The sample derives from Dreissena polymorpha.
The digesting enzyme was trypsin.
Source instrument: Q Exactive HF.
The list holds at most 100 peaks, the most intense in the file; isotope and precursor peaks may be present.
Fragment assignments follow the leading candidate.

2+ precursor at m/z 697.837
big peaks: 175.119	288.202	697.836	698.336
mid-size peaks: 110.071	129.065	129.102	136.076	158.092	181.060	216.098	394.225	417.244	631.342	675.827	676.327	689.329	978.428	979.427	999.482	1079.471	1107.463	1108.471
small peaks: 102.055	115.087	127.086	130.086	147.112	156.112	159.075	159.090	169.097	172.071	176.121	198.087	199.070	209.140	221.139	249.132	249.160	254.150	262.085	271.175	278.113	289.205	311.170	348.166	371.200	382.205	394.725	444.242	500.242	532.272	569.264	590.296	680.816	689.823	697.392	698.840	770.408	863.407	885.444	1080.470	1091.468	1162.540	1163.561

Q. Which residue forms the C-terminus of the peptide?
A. R, that is, arginine.

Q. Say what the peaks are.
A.
  175.119 y1
  288.202 y2
  417.244 y3
  532.272 y4
  631.342 y5
  394.225 y6++
  590.296 y9++
  216.098 b2
  863.407 b7
  978.428 b8
  1107.463 b9
  158.092 y1-NH3
  271.175 y2-NH3
  770.408 y6-NH3
  885.444 y7-NH3
  999.482 y8-NH3
  500.242 y8-NH3++
  1162.540 y9-NH3
  198.087 b2-H2O
  199.070 b2-NH3
  1079.471 a9
  689.329 prec-NH3++
  697.836 prec++
  278.113 internal NY
  102.055 immonium E
  136.076 immonium Y
  176.121 y1 isotope
  289.205 y2 isotope
  394.725 y6++ isotope
  698.336 prec++ isotope
  698.840 prec++ 2nd isotope
  979.427 b8 isotope
  1080.470 a9 isotope
  1108.471 b9 isotope

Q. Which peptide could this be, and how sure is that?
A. TNYNDRVDEIR
Match confidence: 99%

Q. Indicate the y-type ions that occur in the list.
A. y1, y2, y3, y4, y5, y6 and y9.

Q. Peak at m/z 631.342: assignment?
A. At m/z 631.342: y5, corresponding to the last 5 residues (VDEIR), charge 1+.

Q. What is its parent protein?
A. 60S ribosomal protein L7a (DPMN_156138, A0A9D4J7A4), residues 224 to 234.